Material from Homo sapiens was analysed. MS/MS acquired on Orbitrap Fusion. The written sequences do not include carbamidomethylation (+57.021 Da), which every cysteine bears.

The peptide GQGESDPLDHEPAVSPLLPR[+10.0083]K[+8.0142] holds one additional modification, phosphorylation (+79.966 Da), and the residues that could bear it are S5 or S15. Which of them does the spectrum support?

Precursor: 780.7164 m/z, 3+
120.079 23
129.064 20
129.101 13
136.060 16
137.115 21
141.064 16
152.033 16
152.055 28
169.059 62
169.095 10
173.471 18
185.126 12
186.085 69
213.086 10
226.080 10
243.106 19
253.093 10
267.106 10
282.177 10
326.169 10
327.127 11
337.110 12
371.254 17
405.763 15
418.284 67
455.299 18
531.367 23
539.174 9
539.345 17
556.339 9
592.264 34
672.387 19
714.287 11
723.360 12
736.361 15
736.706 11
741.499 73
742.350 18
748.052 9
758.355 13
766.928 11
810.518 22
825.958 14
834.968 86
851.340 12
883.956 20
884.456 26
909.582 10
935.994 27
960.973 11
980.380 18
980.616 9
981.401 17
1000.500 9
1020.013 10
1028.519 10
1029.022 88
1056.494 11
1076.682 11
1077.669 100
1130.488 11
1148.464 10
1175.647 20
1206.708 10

Checked against y15++ at 883.956 and y10 at 1175.647: S15 fits, no fit for S5. Localized to S15: GQGESDPLDHEPAVS[+79.9663]PLLPR[+10.0083]K[+8.0142].

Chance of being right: 99%
Annotation:
y3: 418.28
y4: 531.37
y6: 741.50
y6++: 371.25
y10: 1175.65
y15++: 883.96
b2: 186.09
b3: 243.11
y1-H2O: 137.12
y7-H3PO4: 810.52
y7-H3PO4++: 405.76
y8-H3PO4: 909.58
y8-H3PO4++: 455.30
y10-H3PO4: 1077.67
y10-H3PO4++: 539.35
y11-H3PO4: 1206.71
y12-H3PO4++: 672.39
y15-H3PO4++: 834.97
y17-H3PO4++: 935.99
y19-H3PO4++: 1029.02
b2-NH3: 169.06
b3-NH3: 226.08
parent-H3PO4+++: 748.05
internal-PA: 169.10
internal-DP: 213.09
internal-DH: 253.09
internal-HE: 267.11
internal-DPL: 326.17
internal-PLDHE: 592.26
y15++ M+1: 884.46